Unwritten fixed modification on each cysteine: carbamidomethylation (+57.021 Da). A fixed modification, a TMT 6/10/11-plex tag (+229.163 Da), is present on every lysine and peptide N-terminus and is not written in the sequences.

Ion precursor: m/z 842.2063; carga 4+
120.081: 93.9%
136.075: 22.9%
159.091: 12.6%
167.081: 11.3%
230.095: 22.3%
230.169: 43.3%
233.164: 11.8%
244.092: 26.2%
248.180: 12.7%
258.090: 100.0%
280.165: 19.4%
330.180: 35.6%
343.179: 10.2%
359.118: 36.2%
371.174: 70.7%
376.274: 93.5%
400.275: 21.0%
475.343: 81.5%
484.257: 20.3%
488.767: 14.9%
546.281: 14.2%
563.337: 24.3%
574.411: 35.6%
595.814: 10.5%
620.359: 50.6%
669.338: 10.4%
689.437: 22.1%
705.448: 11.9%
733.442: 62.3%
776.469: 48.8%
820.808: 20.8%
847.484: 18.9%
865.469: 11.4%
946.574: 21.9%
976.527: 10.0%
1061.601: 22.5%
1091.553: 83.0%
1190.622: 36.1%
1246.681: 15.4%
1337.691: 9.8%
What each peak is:
120.08  Imm-F
136.08  Imm-Y
230.10  internal-PC-CO
230.17  tag ion
244.09  internal-NE
258.09  internal-PC
359.12  internal-NED
371.17  internal-PCI
376.27  y1
400.28  b2
475.34  y2
484.26  internal-PCIL
563.34  b3
574.41  y3
620.36  b4
669.34  internal-PCILGQ
689.44  y4
705.45  a5
733.44  b5
776.47  y5
847.48  b6
865.47  y14^2+
946.57  y7
976.53  b7
1061.60  y8
1091.55  b8
1190.62  b9
1246.68  y10
1337.69  b10
Putative IDs:
* GLYGINEDVFLSVPCILGQN(+0.98)GISDVVK: 98%
Formula: C146[13C]8H247N33[15N]2O46S | Theoretical neutral mass: 3364.7994 Da | Error: -1.0 ppm | Intensity explained: 87% | Source protein: L-lactate dehydrogenase A chain (Ldha, P06151) | Position in protein: 279-305 | Taxon: Mus musculus | Measured neutral mass: 3364.796 Da

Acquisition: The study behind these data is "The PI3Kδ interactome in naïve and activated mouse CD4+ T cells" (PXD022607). Species: Mus musculus. The sample: material: CD4+ T cell blasts; extract: streptavidin affinity purification; mixed: p110δ-AviTag vs control pull-down, unstimulated vs TCR-stimulated. The digestion used trypsin. Note that the data were acquired on Q Exactive Plus with HCD fragmentation.